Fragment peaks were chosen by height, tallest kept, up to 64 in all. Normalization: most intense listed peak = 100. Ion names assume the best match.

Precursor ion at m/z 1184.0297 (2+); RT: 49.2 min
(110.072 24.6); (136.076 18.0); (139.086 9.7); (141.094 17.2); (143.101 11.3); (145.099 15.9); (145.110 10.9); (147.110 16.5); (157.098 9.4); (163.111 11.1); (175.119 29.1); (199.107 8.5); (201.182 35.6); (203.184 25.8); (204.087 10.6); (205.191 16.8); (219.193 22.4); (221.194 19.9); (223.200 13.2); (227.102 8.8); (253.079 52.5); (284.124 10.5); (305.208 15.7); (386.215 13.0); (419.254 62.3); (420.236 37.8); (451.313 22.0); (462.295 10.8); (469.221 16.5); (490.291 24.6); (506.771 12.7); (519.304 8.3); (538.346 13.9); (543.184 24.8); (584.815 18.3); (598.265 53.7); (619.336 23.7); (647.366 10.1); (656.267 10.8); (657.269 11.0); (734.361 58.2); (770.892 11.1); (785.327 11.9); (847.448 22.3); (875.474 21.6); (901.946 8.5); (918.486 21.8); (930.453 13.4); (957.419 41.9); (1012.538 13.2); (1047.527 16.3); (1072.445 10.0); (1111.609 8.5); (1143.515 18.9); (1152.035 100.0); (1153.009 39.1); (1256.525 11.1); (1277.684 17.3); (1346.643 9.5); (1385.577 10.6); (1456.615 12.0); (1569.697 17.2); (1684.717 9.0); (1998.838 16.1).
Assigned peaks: y(1) +R (175.119), y(3) +MY (469.221), y(4) +E (598.265), y(7) +MLD (957.419), y(8) +D (1072.445), b(1) +(+304.21)-N (419.254), b(2) +A (490.291), b(3) +E (619.336), b(4) +D (734.361), b(5) +L (847.448), b(6) +A (918.486), b(7) +E (1047.527), y(10)-CH4SO (1256.525), y(11)-CH4SO (1385.577), y(12)-CH4SO (1456.615), y(13)-CH4SO (1569.697), y(14)-CH4SO (1684.717), b(10)-CH4SO (1346.643), a(2) (462.295), parent-CH4SO^2+ (1152.035), imm Y (136.076)
Sequence: (+304.21)-NAEDLAEM(+15.99)TDMLDEMYR
Posterior probability: 99%
Could also be: none
PTMs: an iTRAQ 8-plex tag on the N-terminus and oxidation on M8; Molecular formula: C90[13C]7H155N24[15N]O37S3; Theoretical neutral mass: 2366.0383 Da; Matched intensity: 44%; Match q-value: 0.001; Protein: Laminin subunit beta-1 (C7M84_007646, A0A423TBN1); Location: 1225-1241; Observed mass: 2366.045 Da; Stretches of unproven order: M8-T9, M11-D13, M15-Y16

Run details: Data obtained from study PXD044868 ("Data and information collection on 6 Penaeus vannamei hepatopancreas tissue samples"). The analysed material came from Penaeus vannamei. Experimental condition: material: hepatopancreas; treatment: white spot syndrome virus infection; time: 12 h post infection. The peptides result from digestion with trypsin. Run on Q Exactive HF.